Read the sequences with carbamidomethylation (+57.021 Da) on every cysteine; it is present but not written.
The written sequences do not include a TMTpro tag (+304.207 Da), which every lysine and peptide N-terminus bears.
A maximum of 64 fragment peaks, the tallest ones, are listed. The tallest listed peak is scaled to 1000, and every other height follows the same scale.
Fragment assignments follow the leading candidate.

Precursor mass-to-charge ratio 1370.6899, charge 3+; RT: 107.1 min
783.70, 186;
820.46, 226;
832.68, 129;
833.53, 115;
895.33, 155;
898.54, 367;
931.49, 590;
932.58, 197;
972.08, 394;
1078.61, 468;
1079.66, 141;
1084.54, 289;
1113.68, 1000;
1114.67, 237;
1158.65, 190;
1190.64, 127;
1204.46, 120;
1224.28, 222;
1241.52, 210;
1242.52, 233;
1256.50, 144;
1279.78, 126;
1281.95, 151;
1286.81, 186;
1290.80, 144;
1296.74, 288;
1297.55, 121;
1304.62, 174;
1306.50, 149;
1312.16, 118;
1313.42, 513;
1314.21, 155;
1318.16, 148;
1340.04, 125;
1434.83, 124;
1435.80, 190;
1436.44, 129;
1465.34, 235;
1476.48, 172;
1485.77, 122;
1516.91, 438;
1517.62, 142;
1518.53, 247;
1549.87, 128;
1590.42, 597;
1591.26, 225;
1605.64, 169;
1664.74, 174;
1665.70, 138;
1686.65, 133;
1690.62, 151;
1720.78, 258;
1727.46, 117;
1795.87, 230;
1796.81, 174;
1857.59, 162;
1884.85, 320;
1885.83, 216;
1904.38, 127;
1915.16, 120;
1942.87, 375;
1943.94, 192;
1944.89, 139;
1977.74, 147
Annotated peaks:
- b4, 820.46
- b13²⁺, 898.54
- y5, 931.49
- y5 M+1, 932.58
- b14²⁺, 972.08
- y6, 1078.61
- y6 M+1, 1079.66
- y16²⁺, 1084.54
- b17²⁺, 1113.68
- y7, 1241.52
- b9, 1304.62
- b21²⁺, 1313.42
- y9, 1485.77
- b24²⁺, 1516.91
- b25²⁺, 1590.42
- b12, 1664.74
- b12 M+1, 1665.70
- b27²⁺, 1720.78
- b13, 1795.87
- b13 M+1, 1796.81
- y13, 1884.85
- y13 M+1, 1885.83
- b14, 1942.87
- b14 M+1, 1943.94
Peptide candidates: {"RDEDAENLGNFVMFPAN[Deamidated]GNIDLMYFPYYGK": "more likely than not, 75%"}
Precursor neutral mass: 4109.048 Da

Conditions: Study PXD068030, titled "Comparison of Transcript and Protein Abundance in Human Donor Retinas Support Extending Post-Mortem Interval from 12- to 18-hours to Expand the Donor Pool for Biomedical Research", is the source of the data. The sample was obtained from Homo sapiens. Proteolysis was carried out with trypsin. Spectra were acquired by CID fragmentation; the instrument was Orbitrap Eclipse. The fragment scans are low resolution (about ±0.5 m/z).